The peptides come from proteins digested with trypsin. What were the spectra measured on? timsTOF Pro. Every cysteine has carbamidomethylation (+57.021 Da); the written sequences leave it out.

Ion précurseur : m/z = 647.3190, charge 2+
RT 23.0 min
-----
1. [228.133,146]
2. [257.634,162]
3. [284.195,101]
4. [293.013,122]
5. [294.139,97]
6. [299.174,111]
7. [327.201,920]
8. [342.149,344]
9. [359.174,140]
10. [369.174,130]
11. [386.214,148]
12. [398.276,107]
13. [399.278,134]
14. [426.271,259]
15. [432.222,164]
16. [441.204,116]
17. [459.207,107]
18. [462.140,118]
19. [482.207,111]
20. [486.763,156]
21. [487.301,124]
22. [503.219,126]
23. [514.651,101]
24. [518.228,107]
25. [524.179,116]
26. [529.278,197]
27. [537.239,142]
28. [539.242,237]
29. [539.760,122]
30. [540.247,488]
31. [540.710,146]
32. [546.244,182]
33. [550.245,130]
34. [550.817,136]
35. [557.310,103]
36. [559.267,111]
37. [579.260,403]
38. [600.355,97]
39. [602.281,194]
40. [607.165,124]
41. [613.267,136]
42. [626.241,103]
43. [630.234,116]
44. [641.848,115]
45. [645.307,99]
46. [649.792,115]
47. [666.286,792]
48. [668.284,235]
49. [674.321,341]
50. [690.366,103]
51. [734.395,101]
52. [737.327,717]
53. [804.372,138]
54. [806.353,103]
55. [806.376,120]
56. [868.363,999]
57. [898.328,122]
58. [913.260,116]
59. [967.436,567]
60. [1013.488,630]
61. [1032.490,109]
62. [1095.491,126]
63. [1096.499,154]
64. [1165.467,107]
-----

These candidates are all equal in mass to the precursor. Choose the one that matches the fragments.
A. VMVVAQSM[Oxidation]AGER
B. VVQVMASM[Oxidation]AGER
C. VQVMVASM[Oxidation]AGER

Answer: B
A count of matched b and y ions gives 3 for A, 10 for B and 8 for C.

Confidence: 0.99
Matched peaks: {"b3": 327.20, "int QVM": 359.17, "a4": 398.28, "b4": 426.27, "y4": 432.22, "y10-H2O++": 539.24, "b5": 557.31, "y5": 579.26, "y6": 666.29, "y7": 737.33, "y8": 868.36, "y9": 967.44, "y10": 1095.49, "y10 isotope": 1096.50}